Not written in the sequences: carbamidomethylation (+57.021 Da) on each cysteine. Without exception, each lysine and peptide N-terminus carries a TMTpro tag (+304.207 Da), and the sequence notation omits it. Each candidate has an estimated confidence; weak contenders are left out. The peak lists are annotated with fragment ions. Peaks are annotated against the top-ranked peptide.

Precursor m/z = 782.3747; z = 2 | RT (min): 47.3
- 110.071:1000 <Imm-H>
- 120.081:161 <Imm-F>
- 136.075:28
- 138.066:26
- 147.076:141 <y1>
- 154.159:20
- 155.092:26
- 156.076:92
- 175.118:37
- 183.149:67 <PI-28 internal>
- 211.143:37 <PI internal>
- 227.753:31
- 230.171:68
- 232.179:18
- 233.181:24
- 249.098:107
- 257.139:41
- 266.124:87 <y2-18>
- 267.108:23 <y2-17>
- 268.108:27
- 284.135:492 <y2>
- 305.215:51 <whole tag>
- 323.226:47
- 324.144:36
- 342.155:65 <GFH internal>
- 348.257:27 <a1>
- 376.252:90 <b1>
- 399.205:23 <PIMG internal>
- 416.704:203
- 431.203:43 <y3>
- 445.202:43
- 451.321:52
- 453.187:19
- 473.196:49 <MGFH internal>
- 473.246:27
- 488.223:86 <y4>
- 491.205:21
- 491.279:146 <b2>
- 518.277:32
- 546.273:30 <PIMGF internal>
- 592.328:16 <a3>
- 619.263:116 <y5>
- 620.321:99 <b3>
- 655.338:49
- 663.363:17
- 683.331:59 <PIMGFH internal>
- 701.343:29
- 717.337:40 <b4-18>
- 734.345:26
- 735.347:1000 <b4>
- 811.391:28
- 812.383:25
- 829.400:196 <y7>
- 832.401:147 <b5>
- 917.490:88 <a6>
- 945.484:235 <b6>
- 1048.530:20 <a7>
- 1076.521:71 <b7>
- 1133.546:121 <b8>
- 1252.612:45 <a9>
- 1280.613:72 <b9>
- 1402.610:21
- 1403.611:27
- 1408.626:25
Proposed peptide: ADEDPIMGFHQ
Probability correct: 0.99
Modified residues: only the fixed ones
Matched intensity: 80%
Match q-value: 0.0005
Source protein: Nuclear transport factor 2 (NUTF2, P61970)
Residues: 91-101
Species: Homo sapiens
Observed mass: 1562.735 Da
Stretches of unproven order: none

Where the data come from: The sample analysed here came from Homo sapiens. Sample conditions: material: cells. The peptides result from digestion with trypsin. Dissociation method: HCD.